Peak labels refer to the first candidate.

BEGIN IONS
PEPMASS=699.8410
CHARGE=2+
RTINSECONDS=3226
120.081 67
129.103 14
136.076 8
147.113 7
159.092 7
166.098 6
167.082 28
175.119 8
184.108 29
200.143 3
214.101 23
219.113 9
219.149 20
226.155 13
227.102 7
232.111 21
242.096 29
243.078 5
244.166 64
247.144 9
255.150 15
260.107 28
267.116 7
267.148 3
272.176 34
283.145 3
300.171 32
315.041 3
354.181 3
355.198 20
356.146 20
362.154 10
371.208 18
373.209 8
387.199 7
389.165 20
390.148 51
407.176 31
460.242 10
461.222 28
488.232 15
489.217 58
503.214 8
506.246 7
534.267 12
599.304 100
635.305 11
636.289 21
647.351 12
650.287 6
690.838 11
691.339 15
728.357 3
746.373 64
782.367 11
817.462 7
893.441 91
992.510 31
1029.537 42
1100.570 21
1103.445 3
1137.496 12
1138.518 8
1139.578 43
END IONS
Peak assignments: 147.113 (y1); 244.166 (y2); 373.209 (y3); 599.304 (y5); 746.373 (y6); 893.441 (y7); 992.510 (y8); 1139.578 (y9); 260.107 (b2); 407.176 (b3); 506.246 (b4); 129.103 (y1-H2O); 226.155 (y2-H2O); 355.198 (y3-H2O); 728.357 (y6-H2O); 242.096 (b2-H2O); 243.078 (b2-NH3); 389.165 (b3-H2O); 390.148 (b3-NH3); 488.232 (b4-H2O); 489.217 (b4-NH3); 635.305 (b5-H2O); 636.289 (b5-NH3); 782.367 (b6-H2O); 232.111 (a2); 690.838 (parent-H2O^2); 219.149 (internal FV-CO); 227.102 (internal PE); 247.144 (internal FV); 356.146 (internal PEE); 503.214 (internal FPEE); 120.081 (imm(F)); 691.339 (parent-H2O^2 isotope)
Call: QMFVFFPEEPK (almost certain)
Molecular formula: C68H95N13O17S
Share of listed intensity explained: 69%
Precursor neutral mass: 1397.667 Da
Order not fixed by the main ion series: Q1-M2, P7-E8

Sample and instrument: Species of origin: Homo sapiens. The data were collected using HCD fragmentation.